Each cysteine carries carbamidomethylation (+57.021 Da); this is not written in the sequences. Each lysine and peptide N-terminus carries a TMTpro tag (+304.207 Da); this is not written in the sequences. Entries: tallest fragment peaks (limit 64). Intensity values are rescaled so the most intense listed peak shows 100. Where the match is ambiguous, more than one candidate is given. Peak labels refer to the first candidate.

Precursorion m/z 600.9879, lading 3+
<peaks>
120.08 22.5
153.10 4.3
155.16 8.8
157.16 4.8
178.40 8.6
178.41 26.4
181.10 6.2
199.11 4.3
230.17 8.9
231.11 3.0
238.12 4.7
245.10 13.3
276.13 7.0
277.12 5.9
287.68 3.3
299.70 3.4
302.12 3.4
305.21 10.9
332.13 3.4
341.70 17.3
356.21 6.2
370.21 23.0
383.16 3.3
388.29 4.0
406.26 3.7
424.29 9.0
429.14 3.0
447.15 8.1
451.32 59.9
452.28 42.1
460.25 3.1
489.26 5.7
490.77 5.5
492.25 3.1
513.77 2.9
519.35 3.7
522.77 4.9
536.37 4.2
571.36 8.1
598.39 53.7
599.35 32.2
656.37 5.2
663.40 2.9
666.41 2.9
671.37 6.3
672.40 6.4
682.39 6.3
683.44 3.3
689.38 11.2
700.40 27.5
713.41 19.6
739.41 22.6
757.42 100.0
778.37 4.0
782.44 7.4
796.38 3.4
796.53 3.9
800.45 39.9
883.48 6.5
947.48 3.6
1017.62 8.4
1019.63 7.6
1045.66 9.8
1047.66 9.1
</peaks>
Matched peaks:
- 120.08: F immonium
- 245.10: internal PM[+15.9949]
- 299.70: y2++
- 302.12: internal GPM[+15.9949]
- 305.21: cleaved tag
- 332.13: internal PM[+15.9949]S
- 424.29: a1
- 447.15: internal PM[+15.9949]SD
- 451.32: y1
- 452.28: b1
- 490.77: y6-CH4SO++
- 513.77: y6-H2O++
- 522.77: y6++
- 571.36: a2
- 598.39: y2
- 599.35: b2
- 672.40: a3
- 682.39: b3-H2O
- 700.40: b3
- 713.41: y3
- 739.41: b4-H2O
- 757.42: b4
- 782.44: y4-H2O
- 800.45: y4
- 883.48: y5-CH4SO
- 947.48: y5
ID: FFTGPM[+15.9949]SDFK
ID confidence: 0.99
Other contenders: -
Explained intensity: 67%
Cleavages seen: 9 of 9
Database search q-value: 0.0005
Protein: Mineralization regulator ANKH (ANKH, Q9HCJ1)
Position in protein: 61-70
Organism: Homo sapiens

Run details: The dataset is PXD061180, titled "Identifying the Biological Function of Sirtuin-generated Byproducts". The sample is from Homo sapiens. Recorded for this sample: strain: HCT116; material: cell lysate; extract: soluble fraction after 48-58 °C heat gradient; multiplexed treatments: water control, O-acetyl-ADP-ribose, ADP-ribose, nicotinamide, NAD, AMP (1 mM each). Peptides were produced with trypsin as the protease. Spectra were acquired by HCD fragmentation; the instrument was Orbitrap Fusion Lumos.